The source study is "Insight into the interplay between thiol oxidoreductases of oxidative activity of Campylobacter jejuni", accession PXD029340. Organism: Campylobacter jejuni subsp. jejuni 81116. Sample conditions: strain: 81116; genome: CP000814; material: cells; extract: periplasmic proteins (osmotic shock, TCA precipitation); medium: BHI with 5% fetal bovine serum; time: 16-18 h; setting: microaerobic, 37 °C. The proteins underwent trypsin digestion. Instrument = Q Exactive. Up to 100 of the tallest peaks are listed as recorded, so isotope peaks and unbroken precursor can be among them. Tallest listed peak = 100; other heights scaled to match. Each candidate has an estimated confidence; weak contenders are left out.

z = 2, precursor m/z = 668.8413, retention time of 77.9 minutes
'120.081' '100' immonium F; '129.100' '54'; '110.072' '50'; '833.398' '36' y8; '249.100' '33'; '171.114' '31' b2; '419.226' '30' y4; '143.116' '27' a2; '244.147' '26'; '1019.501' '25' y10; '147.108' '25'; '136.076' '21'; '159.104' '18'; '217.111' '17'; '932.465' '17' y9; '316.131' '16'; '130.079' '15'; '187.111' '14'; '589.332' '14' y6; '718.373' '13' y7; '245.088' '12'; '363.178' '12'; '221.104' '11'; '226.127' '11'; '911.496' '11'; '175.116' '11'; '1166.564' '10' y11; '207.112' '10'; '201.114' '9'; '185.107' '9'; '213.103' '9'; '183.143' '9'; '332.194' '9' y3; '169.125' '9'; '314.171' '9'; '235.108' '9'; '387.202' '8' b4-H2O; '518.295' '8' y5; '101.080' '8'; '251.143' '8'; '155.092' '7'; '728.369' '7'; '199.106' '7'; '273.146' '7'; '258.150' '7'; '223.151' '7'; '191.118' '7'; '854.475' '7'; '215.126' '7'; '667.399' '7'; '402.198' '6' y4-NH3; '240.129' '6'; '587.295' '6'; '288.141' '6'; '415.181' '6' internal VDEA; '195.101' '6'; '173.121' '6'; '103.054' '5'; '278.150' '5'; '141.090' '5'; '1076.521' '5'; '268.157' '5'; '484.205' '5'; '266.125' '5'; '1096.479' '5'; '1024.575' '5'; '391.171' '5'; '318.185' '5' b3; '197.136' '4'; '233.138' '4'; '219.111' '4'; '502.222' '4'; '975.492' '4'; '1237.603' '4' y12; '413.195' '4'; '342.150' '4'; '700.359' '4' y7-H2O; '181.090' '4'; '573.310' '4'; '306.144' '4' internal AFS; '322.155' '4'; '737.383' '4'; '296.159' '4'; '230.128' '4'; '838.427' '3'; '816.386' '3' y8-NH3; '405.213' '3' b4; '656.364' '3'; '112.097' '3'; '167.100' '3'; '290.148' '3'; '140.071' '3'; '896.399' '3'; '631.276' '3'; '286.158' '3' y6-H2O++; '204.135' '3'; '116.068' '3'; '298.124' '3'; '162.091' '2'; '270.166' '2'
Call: VAFSVDEAVSNAK
Certainty: very strong
Other candidates: none
Mods: none; Chemical formula: C58H93N15O21; Precursor mass error: +0.7 ppm; Matched intensity: 35%; Protein: Succinate--CoA ligase [ADP-forming] subunit beta (sucC, A8FKV6); Position in protein: 24-36; Protein's organism: Campylobacter jejuni; Precursor neutral mass: 1335.668 Da; Order not fixed by the main ion series: N11-K13